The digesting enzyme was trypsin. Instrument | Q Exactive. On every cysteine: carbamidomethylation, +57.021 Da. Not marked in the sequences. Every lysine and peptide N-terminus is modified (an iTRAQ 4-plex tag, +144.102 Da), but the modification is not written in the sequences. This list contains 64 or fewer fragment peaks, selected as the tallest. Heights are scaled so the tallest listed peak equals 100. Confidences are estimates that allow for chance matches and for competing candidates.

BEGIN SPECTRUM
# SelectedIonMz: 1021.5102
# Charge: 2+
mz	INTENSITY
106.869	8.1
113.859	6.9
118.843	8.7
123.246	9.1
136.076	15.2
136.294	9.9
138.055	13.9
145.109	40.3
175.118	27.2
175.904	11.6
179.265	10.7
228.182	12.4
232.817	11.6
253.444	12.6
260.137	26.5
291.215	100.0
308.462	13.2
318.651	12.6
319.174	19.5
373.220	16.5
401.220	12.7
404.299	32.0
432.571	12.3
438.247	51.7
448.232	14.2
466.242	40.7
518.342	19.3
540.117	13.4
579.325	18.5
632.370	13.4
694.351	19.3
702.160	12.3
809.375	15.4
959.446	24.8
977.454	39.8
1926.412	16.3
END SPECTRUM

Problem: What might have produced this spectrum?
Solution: SSFIDDNNEMNLNIK, confident

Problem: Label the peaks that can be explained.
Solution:
y1	291.215
y2	404.299
y3	518.342
b2	319.174
b3	466.242
b4	579.325
b5	694.351
b6	809.375
b3-H2O	448.232
a3	438.247
tag ion	145.109